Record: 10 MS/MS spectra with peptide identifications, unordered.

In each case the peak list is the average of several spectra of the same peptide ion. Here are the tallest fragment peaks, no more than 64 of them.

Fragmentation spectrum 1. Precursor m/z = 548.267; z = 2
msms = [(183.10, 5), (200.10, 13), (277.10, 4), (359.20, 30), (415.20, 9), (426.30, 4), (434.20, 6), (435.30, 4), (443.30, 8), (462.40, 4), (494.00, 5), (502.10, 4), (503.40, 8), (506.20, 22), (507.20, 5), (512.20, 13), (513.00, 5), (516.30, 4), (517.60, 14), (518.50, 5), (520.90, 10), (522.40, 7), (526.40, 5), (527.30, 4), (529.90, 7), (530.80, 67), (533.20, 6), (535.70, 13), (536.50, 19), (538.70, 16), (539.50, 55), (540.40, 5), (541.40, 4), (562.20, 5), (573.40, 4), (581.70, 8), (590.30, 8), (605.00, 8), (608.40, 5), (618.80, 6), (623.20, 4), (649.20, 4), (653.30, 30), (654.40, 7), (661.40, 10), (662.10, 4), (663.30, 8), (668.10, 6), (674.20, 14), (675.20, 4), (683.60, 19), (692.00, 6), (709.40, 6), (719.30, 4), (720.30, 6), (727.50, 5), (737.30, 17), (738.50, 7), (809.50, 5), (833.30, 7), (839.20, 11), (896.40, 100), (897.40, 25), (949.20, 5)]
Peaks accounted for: 359.20 (y3+ +PDK), 506.20 (y4+ +F), 653.30 (y5+ +F), 896.40 (y7+ +GW), 200.10 (b2+ +AQ), 443.30 (b4+ +GW), 590.30 (b5+ +F), 737.30 (b6+ +F), 183.10 (b2-NH3+), 719.30 (b6-H2O+), 720.30 (b6-NH3+), 415.20 (a4+), 539.50 (precursor-H2O++), 507.20 (y4+ isotope), 654.40 (y5+ isotope), 897.40 (y7+ isotope)
First choice: AQGWFFPDK
Estimated probability: 0.99

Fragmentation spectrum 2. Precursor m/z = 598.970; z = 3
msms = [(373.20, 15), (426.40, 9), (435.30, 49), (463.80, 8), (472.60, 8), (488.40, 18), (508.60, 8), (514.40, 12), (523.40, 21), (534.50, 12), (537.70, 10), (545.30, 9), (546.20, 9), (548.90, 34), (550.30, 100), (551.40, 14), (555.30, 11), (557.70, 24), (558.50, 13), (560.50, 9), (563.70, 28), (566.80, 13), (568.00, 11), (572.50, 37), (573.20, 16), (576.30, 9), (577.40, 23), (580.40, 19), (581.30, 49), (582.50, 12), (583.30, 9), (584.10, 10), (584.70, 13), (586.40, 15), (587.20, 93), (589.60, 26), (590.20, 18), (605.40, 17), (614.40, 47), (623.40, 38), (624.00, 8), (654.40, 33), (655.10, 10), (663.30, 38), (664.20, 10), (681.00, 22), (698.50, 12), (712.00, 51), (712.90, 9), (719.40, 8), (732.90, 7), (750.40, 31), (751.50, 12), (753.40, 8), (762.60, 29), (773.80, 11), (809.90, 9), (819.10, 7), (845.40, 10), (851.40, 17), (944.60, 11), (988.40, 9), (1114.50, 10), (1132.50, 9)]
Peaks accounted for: 435.30 (y3+ +PYR), 550.30 (y4+ +D), 663.30 (y5+ +L), 750.40 (y6+ +S), 851.40 (y7+ +T), 426.40 (y7++), 654.40 (y11++), 712.00 (y12++ +D), 762.60 (y13++ +T), 819.10 (y14++ +L), 373.20 (b4+), 488.40 (b5+ +D), 698.50 (b7+ +PI), 845.40 (b8+ +M[Oxidation]), 944.60 (b9+ +V), 523.40 (b10++ +T), 1132.50 (b11+ +S), 566.80 (b11++), 623.40 (b12++ +L), 681.00 (b13++ +D), 463.80 (b9-H2O++), 514.40 (b10-H2O++), 614.40 (b12-H2O++), 551.40 (y4+ isotope), 664.20 (y5+ isotope), 751.50 (y6+ isotope)
First choice: GTLTDPIM[Oxidation]VTSLDPYR
Estimated probability: 0.99

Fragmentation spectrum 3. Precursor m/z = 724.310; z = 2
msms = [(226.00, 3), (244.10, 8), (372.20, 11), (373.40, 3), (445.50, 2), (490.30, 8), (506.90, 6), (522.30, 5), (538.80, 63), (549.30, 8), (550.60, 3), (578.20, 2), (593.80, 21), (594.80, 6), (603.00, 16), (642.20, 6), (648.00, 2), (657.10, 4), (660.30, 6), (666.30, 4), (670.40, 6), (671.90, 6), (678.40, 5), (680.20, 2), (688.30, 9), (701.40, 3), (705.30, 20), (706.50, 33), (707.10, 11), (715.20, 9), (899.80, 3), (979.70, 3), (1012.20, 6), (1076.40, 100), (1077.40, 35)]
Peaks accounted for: 490.30 (y9++), 1076.40 (y10+ +P), 538.80 (y10++), 603.00 (y11++ +Q), 244.10 (b2+ +DQ), 372.20 (b3+ +Q), 593.80 (y11-H2O++), 226.00 (b2-H2O+), 549.30 (y5+ or b5-NH3+), 715.20 (precursor-H2O++), 373.40 (b3+ isotope), 1077.40 (y10+ isotope)
First choice: DQQPPM[Oxidation]ADSTADR
Estimated probability: 0.90

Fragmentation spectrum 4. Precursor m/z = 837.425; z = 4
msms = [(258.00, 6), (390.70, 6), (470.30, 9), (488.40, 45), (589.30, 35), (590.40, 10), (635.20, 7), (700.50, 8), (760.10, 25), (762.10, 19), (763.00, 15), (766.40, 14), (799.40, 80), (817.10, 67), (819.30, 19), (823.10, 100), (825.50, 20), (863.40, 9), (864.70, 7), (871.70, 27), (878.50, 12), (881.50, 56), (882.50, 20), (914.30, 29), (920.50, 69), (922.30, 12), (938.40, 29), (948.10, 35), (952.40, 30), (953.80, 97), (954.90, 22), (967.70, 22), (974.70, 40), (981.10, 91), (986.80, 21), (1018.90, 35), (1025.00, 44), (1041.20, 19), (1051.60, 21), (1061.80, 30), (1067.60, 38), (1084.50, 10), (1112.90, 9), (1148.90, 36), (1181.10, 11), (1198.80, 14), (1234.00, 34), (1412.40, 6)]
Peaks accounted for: 488.40 (y4+), 589.30 (y5+ +T), 881.50 (y7+ +YE), 952.40 (y8+ +A), 1051.60 (y9+ +V), 1084.50 (b20++), 1148.90 (b21++ +E), 766.40 (b21+++), 799.40 (b22+++ +V), 1234.00 (b23++ +A), 823.10 (b23+++), 920.50 (b25+++ +YE), 953.80 (b26+++ +T), 1067.60 (b29+++ +VLE), 258.00 (y2-H2O+), 470.30 (y4-H2O+), 700.50 (y6-H2O+), 863.40 (y7-H2O+), 864.70 (y7-NH3+), 590.40 (y5+ isotope), 882.50 (y7+ isotope)
First choice: DTLRRAFTGIGTDIQATDFSEVAYETVLEK
Estimated probability: 0.90

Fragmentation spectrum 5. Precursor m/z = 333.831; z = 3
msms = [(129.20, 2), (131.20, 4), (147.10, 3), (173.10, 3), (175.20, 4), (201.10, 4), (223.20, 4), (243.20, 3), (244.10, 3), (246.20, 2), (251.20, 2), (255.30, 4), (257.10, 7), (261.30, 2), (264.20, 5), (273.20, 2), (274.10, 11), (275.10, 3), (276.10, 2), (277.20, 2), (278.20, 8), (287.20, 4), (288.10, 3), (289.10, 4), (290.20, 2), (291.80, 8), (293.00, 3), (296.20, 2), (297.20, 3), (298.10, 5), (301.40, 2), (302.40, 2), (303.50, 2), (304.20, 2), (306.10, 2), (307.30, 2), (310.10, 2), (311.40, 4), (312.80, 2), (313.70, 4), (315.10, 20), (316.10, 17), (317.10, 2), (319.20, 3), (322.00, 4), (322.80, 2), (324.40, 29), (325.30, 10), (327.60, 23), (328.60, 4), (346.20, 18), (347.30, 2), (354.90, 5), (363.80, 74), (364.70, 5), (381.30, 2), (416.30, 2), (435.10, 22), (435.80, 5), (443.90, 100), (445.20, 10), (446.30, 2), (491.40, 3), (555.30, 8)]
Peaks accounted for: 175.20 (y1+ +R), 289.10 (y2+ +N), 346.20 (y3+ +G), 445.20 (y4+ +V), 363.80 (y7++ +GSH), 443.90 (y8++ +C[Carbamidomethyl]), 274.10 (b2+ +IC[Carbamidomethyl]), 555.30 (b5+ +GSH), 278.20 (b5++), 327.60 (b6++ +V), 446.30 (y4+ isotope)
First choice: IC[Carbamidomethyl]GSHVGNR
Estimated probability: 0.99

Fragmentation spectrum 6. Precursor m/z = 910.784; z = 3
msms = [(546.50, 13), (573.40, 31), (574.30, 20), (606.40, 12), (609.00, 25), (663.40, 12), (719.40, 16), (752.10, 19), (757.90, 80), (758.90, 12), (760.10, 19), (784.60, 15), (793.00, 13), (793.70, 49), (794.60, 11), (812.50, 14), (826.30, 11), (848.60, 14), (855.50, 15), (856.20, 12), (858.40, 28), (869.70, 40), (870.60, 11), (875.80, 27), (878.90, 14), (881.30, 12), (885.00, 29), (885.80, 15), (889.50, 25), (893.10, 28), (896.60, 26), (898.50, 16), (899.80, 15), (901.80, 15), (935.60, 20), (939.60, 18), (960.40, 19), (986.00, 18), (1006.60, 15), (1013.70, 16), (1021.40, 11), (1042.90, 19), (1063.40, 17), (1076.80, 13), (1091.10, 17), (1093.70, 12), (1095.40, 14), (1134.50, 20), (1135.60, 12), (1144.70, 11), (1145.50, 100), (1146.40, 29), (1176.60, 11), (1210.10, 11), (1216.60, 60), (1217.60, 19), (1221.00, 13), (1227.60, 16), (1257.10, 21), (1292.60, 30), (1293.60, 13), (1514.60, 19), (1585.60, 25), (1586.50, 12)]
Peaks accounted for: 606.40 (y5+), 719.40 (y6+ +I), 1145.50 (y10+), 573.40 (y10++), 1216.60 (y11+ +A), 609.00 (y11++), 986.00 (y18++), 1514.60 (b14+), 757.90 (b14++), 1585.60 (b15+ +A), 793.70 (b15++), 898.50 (b17++ +PI), 1006.60 (b19++ +SE), 1257.10 (b23++), 1292.60 (b24++ +A), 889.50 (b17-H2O++), 1146.40 (y10+ isotope), 1217.60 (y11+ isotope), 1586.50 (b15+ isotope)
First choice: IIAFESVYSM[Oxidation]SGNVAPISEIC[Carbamidomethyl]DLAK
Estimated probability: 0.90

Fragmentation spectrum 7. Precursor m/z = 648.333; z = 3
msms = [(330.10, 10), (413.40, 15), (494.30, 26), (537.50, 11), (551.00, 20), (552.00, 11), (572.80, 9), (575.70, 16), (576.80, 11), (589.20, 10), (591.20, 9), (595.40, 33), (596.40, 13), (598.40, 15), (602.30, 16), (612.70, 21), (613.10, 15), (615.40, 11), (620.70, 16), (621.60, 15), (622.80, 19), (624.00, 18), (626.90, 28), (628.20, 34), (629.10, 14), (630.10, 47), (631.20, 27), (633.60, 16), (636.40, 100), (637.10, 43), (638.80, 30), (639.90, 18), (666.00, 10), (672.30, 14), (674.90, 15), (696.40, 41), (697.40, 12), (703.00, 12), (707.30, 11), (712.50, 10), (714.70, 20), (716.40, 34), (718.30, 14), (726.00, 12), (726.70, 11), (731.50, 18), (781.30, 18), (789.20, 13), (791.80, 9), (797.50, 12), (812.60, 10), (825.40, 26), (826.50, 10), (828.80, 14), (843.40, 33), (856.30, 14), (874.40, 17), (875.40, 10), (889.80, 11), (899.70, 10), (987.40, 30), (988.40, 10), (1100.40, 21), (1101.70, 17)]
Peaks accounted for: 595.40 (y5+), 696.40 (y6+ +T), 843.40 (y7+ +F), 636.40 (y11++), 672.30 (b6+), 874.40 (b8+ +SD), 987.40 (b9+ +I), 551.00 (b10++ +L), 674.90 (b12++ +FT), 716.40 (b13-H2O++), 494.30 (y4+ or b9++), 825.40 (b15++ or y7-H2O+), 596.40 (y5+ isotope), 697.40 (y6+ isotope), 875.40 (b8+ isotope), 988.40 (b9+ isotope)
First choice: FPNSLISDILFTTEAM[Oxidation]K
Estimated probability: 0.90

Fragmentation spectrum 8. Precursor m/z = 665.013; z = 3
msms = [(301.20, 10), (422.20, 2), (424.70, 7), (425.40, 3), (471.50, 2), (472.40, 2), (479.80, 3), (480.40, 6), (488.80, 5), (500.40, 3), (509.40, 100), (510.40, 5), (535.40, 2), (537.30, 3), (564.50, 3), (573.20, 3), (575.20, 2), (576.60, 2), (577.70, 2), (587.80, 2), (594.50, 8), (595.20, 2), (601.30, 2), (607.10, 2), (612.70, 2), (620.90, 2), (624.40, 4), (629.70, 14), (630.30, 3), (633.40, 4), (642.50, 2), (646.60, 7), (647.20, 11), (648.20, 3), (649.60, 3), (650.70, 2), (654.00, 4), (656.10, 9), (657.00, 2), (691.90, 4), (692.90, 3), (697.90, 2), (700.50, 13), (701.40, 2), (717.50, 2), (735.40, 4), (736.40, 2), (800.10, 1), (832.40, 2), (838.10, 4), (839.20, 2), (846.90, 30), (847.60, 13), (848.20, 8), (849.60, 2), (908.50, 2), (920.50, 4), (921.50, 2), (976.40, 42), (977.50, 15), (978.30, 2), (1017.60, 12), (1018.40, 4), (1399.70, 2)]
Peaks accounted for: 301.20 (y3+ +PGK), 594.50 (y6+ +PPV), 920.50 (y10+), 1017.60 (y11+ +P), 509.40 (y11++), 735.40 (b7+), 424.70 (b8++ +I), 976.40 (b9+ +Q), 488.80 (b9++), 537.30 (b10++ +P), 1399.70 (b14+), 700.50 (b14++), 846.90 (b17++ +PPV), 500.40 (y11-H2O++), 564.50 (y12-H2O++), 656.10 (b13-H2O++), 838.10 (b17-H2O++), 629.70 (b12++ or y13++), 921.50 (y10+ isotope), 977.50 (b9+ isotope), 1018.40 (y11+ isotope)
First choice: HAPNNSNIQPPSAAPPVPGK
Estimated probability: 0.90

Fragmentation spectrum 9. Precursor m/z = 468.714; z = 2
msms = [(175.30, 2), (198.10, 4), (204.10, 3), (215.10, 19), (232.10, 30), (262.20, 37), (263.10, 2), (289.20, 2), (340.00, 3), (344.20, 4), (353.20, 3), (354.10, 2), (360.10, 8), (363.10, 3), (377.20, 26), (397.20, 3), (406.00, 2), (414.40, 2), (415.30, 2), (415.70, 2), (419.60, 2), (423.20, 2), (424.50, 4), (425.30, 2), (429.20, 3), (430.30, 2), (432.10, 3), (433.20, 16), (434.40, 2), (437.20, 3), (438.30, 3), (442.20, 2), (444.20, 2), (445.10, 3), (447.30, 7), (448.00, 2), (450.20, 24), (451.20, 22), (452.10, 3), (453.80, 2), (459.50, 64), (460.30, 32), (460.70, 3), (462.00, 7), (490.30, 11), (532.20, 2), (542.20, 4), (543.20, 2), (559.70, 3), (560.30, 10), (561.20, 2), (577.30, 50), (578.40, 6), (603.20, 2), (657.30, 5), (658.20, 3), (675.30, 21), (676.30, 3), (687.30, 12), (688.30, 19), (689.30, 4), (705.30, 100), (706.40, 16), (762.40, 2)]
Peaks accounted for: 262.20 (y2+ +SR), 377.20 (y3+ +D), 490.30 (y4+ +L), 577.30 (y5+ +S), 289.20 (y5++), 705.30 (y6+ +Q), 353.20 (y6++), 433.20 (y7++ +C[Carbamidomethyl]), 232.10 (b2+ +AC[Carbamidomethyl]), 360.10 (b3+ +Q), 447.30 (b4+ +S), 560.30 (b5+ +L), 675.30 (b6+ +D), 687.30 (y6-H2O+), 688.30 (y6-NH3+), 215.10 (b2-NH3+), 429.20 (b4-H2O+), 542.20 (b5-H2O+), 657.30 (b6-H2O+), 204.10 (a2+), 459.50 (precursor-H2O++), 561.20 (b5+ isotope), 578.40 (y5+ isotope), 676.30 (b6+ isotope), 689.30 (y6-NH3+ isotope), 706.40 (y6+ isotope)
First choice: AC[Carbamidomethyl]QSLDSR
Estimated probability: 0.99

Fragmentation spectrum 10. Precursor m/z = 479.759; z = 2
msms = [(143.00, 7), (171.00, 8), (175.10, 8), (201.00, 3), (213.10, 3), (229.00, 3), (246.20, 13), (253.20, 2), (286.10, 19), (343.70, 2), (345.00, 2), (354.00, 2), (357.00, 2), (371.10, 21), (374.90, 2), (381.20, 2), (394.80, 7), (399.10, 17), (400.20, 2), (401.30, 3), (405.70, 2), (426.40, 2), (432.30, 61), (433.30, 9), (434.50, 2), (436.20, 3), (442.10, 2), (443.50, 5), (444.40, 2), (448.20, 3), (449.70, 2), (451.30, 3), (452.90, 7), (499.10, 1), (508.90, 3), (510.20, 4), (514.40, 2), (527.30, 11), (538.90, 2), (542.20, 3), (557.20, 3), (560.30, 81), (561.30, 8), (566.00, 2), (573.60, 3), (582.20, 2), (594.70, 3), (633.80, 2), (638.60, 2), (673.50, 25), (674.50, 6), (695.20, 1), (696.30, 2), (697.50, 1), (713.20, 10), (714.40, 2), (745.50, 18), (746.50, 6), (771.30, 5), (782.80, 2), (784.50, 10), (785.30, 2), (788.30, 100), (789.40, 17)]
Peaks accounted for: 175.10 (y1+ +R), 246.20 (y2+ +A), 432.30 (y3+ +W), 560.30 (y4+ +Q), 673.50 (y5+ +I), 788.30 (y6+ +D), 171.00 (b2+ +GI), 286.10 (b3+ +D), 399.10 (b4+ +I), 527.30 (b5+ +Q), 713.20 (b6+ +W), 784.50 (b7+ +A), 771.30 (y6-NH3+), 510.20 (b5-NH3+), 143.00 (a2+), 400.20 (b4+ isotope), 433.30 (y3+ isotope), 561.30 (y4+ isotope), 674.50 (y5+ isotope), 789.40 (y6+ isotope)
First choice: GIDIQWAR
Estimated probability: 0.99

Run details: Origin (species): Schizosaccharomyces pombe. These are CID spectra. Fragments were measured at unit resolution, so match them within 0.5 m/z.